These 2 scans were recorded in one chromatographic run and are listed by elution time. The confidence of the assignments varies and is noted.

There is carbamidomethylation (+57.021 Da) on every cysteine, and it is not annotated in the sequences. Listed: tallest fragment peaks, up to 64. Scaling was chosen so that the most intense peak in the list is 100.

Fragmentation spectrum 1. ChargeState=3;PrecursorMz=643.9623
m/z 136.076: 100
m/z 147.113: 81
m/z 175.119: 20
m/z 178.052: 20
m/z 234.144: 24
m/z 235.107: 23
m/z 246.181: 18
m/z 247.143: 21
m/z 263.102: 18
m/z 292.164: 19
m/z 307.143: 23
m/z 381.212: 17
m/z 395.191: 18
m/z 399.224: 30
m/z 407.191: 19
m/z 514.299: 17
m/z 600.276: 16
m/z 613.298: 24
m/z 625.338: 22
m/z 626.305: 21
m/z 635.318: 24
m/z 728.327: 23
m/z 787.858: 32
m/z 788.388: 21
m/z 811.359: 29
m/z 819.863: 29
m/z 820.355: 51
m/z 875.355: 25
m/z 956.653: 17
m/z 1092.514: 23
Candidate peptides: no confident match

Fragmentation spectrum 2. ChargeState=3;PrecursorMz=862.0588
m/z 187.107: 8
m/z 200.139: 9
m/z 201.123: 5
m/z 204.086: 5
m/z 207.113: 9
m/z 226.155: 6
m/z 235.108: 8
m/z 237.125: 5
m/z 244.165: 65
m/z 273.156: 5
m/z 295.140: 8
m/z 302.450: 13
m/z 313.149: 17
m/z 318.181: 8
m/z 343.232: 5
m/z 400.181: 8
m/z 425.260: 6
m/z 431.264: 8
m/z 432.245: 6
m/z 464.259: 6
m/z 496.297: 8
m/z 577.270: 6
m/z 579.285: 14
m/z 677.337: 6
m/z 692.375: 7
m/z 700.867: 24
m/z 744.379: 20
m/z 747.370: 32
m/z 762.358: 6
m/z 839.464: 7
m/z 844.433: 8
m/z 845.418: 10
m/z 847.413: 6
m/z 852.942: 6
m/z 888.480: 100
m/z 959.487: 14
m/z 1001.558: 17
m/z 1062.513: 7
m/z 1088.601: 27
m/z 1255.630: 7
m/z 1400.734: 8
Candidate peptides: no confident match

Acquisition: This one is from Homo sapiens. Conditions of this sample: material: depleted plasma; treatment: adalimumab; clinical group: axial spondyloarthritis, responder. Proteins were digested with trypsin. Instrument for these spectra: Q Exactive HF.